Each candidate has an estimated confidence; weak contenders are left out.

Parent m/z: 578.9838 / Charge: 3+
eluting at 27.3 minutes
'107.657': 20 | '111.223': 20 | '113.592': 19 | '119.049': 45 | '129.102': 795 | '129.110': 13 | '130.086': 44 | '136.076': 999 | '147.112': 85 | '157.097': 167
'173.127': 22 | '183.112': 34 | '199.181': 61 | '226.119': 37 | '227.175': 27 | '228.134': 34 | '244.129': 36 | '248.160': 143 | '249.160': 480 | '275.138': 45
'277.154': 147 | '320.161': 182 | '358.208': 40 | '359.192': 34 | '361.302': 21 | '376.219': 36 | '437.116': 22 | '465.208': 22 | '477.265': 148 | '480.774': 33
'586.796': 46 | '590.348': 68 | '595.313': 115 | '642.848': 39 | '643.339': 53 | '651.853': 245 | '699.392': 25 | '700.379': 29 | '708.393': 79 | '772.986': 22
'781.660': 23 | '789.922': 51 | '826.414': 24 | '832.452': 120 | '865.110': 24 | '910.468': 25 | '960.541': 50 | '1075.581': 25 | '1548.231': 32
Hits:
1) GVYILNDKNQLTQTK	high, 99%
Modified residues: none
Elemental formula: C76H127N21O25
Theoretical neutral mass: 1733.9312 Da
Intensity explained: 90%
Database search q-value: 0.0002
Measured neutral mass: 1733.930 Da
Residues the ladder does not order: G1-V2, N9-Q10
Peaks accounted for:
136.076 → immonium Y
129.102 → a2+
249.160 → YI-CO internal
651.853 → y11++
320.161 → b3+
157.097 → b2+
477.265 → y4+
277.154 → YI internal
248.160 → y2+
832.452 → y7+
595.313 → y10++
147.112 → y1+
708.393 → y12++
590.348 → y5+
199.181 → IL-CO internal
643.339 → b6-NH3+
789.922 → y13++
960.541 → y8+
586.796 → y10-NH3++
130.086 → y1-NH3+
358.208 → y3-H2O+
642.848 → y11-H2O++
244.129 → DK internal
376.219 → y3+
359.192 → y3-NH3+
228.134 → LN internal
480.774 → y8++
227.175 → IL internal
1075.581 → y9+
699.392 → y12-H2O++

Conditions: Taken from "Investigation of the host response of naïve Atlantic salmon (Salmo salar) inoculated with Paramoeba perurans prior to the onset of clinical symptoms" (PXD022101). The sample derives from Salmo salar. Experimental condition: material: blood serum. Protease: trypsin. MS instrument: Q Exactive | fragmentation: HCD.